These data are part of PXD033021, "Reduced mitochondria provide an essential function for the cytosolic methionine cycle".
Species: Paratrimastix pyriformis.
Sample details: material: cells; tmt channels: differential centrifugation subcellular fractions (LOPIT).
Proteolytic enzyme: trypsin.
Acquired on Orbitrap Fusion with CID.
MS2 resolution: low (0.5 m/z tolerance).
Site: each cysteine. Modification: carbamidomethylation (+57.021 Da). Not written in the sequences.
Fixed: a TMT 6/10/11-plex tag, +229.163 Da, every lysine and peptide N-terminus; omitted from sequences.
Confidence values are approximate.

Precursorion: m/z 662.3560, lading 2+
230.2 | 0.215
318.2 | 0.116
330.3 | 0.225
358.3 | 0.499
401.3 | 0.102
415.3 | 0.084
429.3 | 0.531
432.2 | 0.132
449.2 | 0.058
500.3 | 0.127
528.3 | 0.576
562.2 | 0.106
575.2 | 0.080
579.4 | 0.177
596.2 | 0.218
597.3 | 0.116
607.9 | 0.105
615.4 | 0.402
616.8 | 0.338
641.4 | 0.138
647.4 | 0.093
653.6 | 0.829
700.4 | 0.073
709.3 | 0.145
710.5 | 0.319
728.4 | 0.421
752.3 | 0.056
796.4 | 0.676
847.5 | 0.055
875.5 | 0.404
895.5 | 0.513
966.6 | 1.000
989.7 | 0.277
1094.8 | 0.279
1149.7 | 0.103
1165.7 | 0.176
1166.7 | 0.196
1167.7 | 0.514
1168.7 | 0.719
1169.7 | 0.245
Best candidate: QAVSIFNCR
Probability: 99%
Modified residues: only the fixed ones
Precursor error: +0.5 ppm
Matched intensity: 68%
Cleavages seen: 8 of 8
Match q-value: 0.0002
Source protein: Adenylyl cyclase-associated protein (PAPYR_7821, A0ABQ8UH99)
Position in protein: 12-20
Protein's organism: Paratrimastix pyriformis
Measured neutral mass: 1322.697 Da
Fragment annotation: 318.2 (y2-NH3), 330.3 (a1), 358.3 (b1), 401.3 (a2), 429.3 (b2), 432.2 (y3-NH3), 449.2 (y3), 500.3 (a3), 528.3 (b3), 596.2 (y4), 615.4 (b4), 653.6 (precursor-H2O++), 700.4 (a5), 709.3 (y5), 710.5 (b5-H2O), 728.4 (b5), 796.4 (y6), 847.5 (a6), 875.5 (b6), 895.5 (y7), 966.6 (y8), 989.7 (b7), 1149.7 (b8)